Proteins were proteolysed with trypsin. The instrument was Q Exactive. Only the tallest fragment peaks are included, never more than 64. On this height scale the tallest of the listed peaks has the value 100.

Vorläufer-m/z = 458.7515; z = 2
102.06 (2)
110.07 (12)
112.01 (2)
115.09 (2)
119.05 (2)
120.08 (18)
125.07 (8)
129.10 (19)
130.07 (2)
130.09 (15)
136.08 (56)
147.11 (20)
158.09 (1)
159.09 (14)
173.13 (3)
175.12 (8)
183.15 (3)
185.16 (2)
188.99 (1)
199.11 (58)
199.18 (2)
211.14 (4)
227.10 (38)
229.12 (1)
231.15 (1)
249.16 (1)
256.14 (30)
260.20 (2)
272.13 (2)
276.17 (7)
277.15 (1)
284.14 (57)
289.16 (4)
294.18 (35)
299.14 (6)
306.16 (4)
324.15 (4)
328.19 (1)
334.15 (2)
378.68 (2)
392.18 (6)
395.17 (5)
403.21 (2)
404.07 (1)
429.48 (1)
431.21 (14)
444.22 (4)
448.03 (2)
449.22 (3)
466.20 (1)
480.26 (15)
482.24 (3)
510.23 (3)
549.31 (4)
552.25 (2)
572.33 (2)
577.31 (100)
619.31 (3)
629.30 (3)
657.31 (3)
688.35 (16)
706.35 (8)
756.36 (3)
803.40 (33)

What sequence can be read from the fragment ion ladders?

Precursor neutral mass is 915.488 Da (m/z 458.7515, charge state 2+).

y series, C-terminal end first, starting from the mass of water plus a proton (19.018):
y1 147.11: +128.09 = K
y2 294.18: +147.07 = F
y3 480.26: +186.08 = W
y4 577.31: +97.05 = P
y5 706.35: +129.04 = E
y6 803.40: +97.05 = P
The last y ion falls 113.10 short of MH+, which corresponds to L/I

Result: IPEPWFK, 915.485 Da (calculated). These steps cannot tell L from I.

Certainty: confident, 99%
Marked peaks:
- y1 +K, 147.11
- y2 +F, 294.18
- y3 +W, 480.26
- y4 +P, 577.31
- y4(2+), 289.16
- y5 +E, 706.35
- y6 +P, 803.40
- b2 +IP, 211.14
- y1-18, 129.10
- y1-17, 130.09
- y2-18, 276.17
- y2-17, 277.15
- y5-18, 688.35
- a2, 183.15
- int. PE-28, 199.11
- int. PE, 227.10
- int. PW-28, 256.14
- int. PW, 284.14
- int. WF-28, 306.16
- int. PEP, 324.15
- int. WF, 334.15
- int. PWF, 431.21
- int. PEPWF, 657.31
- Imm-E, 102.06
- Imm-F, 120.08
- Imm-W, 159.09